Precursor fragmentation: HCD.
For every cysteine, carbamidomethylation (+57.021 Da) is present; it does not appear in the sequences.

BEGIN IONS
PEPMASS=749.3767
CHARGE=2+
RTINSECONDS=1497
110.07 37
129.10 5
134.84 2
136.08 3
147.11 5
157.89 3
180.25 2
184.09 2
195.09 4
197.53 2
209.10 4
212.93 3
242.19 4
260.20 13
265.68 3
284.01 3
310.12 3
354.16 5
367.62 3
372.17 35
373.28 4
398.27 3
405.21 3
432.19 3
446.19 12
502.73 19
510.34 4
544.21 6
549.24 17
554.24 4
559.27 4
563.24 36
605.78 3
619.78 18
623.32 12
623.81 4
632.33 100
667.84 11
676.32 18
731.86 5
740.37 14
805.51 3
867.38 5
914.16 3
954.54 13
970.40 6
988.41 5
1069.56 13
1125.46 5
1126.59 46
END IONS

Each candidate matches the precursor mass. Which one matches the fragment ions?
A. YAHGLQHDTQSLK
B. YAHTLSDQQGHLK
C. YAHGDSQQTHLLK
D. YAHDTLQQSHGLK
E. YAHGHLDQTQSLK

Which one? C, YAHGDSQQTHLLK. Matched fragment ions of the b and y series: 9 for A, 8 for B, 15 for C, 8 for D and 9 for E.

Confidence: high
Marked peaks:
mz,ion
110.07,imm. H
129.10,y1-H2O
136.08,imm. Y
147.11,y1
195.09,int. HG
209.10,int. AH
242.19,y2-H2O
260.20,y2
310.12,int. HGD
354.16,b3-H2O
372.17,b3
373.28,y3
510.34,y4
544.21,b5
554.24,b10-H2O^2+
563.24,b10^2+
619.78,b11^2+
623.32,y11-H2O^2+
623.81,y11-NH3^2+
632.33,y11^2+
667.84,y12^2+
676.32,b12^2+
740.37,prec-H2O^2+
954.54,y8
970.40,b9-H2O
988.41,b9
1069.56,y9
1126.59,y10